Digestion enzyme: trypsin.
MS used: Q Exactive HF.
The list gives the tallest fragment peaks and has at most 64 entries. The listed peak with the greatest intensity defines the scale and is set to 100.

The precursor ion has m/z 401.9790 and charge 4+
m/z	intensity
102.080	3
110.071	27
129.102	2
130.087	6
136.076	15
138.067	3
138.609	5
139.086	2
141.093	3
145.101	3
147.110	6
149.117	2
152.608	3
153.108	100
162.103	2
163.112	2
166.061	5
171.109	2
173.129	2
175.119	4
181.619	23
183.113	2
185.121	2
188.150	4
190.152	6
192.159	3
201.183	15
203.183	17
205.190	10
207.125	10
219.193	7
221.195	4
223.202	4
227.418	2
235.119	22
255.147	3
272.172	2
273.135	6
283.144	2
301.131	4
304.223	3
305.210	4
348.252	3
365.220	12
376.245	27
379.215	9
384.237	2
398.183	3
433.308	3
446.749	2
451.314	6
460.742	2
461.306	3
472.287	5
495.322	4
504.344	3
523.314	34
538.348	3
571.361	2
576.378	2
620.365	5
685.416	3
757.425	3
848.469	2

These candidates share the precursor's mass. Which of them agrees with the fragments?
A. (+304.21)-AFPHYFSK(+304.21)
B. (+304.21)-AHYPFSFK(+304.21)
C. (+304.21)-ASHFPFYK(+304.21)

Chosen: A ((+304.21)-AFPHYFSK(+304.21)). The counts of b and y ions that match are 10 for A, 4 for B and 2 for C.

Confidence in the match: confident
Peak annotations: 110.071 (imm(H)) | 136.076 (imm(Y)) | 305.210 (intact tag) | 348.252 (a1) | 376.245 (b1) | 379.215 (b4++) | 433.308 (y1-H2O) | 451.314 (y1) | 460.742 (b5++) | 495.322 (a2) | 523.314 (b2) | 538.348 (y2) | 620.365 (b3) | 685.416 (y3) | 757.425 (b4) | 848.469 (y4)